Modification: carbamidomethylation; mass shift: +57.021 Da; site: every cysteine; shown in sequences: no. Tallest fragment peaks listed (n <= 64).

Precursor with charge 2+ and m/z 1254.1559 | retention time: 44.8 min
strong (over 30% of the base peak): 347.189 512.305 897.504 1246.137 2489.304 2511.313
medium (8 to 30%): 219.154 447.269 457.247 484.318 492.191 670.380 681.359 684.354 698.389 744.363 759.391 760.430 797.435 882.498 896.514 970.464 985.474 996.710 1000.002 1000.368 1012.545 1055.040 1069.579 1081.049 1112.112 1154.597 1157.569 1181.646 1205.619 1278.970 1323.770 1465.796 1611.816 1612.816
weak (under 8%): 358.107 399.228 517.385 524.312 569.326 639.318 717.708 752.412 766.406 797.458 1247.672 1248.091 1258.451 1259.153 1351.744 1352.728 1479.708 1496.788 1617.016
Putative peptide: VGELIGEVVN(+0.98)GLAVNGPEGNAAVEAK, probability 90%
Mods: deamidation on N10; Calculated monoisotopic mass: 2506.2915 Da; Matched intensity: 26%; Neutral mass: 2506.297 Da
Annotation: 347.189 y3, 399.228 b4, 512.305 b5, 569.326 b6, 684.354 y7-H2O, 759.391 y8, 797.435 b8, 896.514 b9, 1055.040 y22²⁺, 1181.646 b12, 1351.744 b14, 1465.796 b15, 1496.788 y16, 1611.816 y17, 1612.816 y17 isotope

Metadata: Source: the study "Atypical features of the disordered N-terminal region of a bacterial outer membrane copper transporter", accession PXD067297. Taxonomy: Caulobacter vibrioides NA1000. Recorded for this sample: strain: NA1000; medium: PYE. The protease used was trypsin. The mass spectrometer used for acquisition was timsTOF Pro.